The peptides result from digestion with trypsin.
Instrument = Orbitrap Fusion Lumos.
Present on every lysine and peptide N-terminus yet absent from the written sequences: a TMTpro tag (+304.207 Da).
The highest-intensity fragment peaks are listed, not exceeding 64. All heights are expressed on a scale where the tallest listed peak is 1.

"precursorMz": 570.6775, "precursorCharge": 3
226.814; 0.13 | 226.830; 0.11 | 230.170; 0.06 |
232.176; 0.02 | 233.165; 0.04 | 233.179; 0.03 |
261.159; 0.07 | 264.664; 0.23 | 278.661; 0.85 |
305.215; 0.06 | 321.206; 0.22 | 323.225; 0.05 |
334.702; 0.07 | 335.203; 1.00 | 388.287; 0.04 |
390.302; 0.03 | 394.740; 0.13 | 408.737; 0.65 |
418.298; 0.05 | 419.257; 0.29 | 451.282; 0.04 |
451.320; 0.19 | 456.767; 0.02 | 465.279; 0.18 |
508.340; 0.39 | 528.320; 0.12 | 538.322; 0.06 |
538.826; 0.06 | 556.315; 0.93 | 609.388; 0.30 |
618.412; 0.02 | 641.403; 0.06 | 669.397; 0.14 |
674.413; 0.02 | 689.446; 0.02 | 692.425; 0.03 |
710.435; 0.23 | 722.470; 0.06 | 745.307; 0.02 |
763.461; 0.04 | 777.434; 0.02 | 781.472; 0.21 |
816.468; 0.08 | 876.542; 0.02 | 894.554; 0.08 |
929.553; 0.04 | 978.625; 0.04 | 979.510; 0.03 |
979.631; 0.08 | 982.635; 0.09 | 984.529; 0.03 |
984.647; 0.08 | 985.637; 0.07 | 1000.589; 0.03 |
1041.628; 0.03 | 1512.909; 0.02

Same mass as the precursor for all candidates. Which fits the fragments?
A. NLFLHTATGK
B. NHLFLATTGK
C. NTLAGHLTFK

B fits best. Series b and y, matched ions: 7 for A, 17 for B and 2 for C.

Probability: 0.99
Assigned peaks: {"int LF-CO": 233.165, "int LF": 261.159, "b2++": 278.661, "cleaved tag": 305.215, "b3++": 335.203, "b4++": 408.737, "b1": 419.257, "y1": 451.320, "b5-NH3++": 456.767, "b5++": 465.279, "y2": 508.340, "a2": 528.320, "b2": 556.315, "y3": 609.388, "a3": 641.403, "b3": 669.397, "y4-H2O": 692.425, "y4": 710.435, "y5-H2O": 763.461, "y5": 781.472, "b4": 816.468, "y6-H2O": 876.542, "y6": 894.554, "b5": 929.553, "b6": 1000.589, "y7": 1041.628}